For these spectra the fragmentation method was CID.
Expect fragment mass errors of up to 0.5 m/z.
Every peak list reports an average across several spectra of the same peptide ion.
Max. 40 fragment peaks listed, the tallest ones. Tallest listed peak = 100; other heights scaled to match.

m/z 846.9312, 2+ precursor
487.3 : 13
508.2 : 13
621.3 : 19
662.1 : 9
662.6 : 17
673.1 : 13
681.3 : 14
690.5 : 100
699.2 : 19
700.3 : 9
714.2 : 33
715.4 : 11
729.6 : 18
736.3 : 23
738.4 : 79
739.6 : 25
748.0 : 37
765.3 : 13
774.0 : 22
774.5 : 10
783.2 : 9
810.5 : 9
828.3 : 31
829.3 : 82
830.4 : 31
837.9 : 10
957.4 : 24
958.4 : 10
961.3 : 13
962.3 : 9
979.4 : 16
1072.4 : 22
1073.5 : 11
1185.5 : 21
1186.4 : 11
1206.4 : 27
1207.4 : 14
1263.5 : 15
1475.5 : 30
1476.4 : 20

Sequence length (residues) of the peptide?
Length: 16 residues.

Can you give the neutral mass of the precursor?
Neutral mass = 2 × (m/z − 1.00728) = 1691.848 Da.

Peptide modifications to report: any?
No, none.

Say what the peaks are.
487.3 (y5), 508.2 (b5), 621.3 (b6), 690.5 (y13++), 714.2 (y7), 736.3 (b7), 738.4 (b14++), 748.0 (y14++), 774.0 (b15++), 829.3 (y8), 830.4 (y8 iso1), 837.9 (precursor-H2O++), 957.4 (y9), 958.4 (y9 iso1), 961.3 (b9-H2O), 962.3 (b9-H2O iso1), 979.4 (b9), 1072.4 (y10), 1073.5 (y10 iso1), 1185.5 (y11), 1186.4 (y11 iso1), 1206.4 (b11), 1207.4 (b11 iso1), 1263.5 (b12), 1475.5 (b14), 1476.4 (b14 iso1)

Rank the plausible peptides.
VVDGHLDKDNLGPDAK
Probability: 99%
Other candidates: none found

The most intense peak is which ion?
The annotation at m/z 690.5 is y13++, which stands for the last 13 residues (GHLDKDNLGPDAK), charge 2+.

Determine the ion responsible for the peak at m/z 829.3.
The ion at m/z 829.3 is y8, corresponding to the last 8 residues (DNLGPDAK), charge 1+.

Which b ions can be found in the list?
b5, b6, b7, b9, b11, b12, b14 and b15.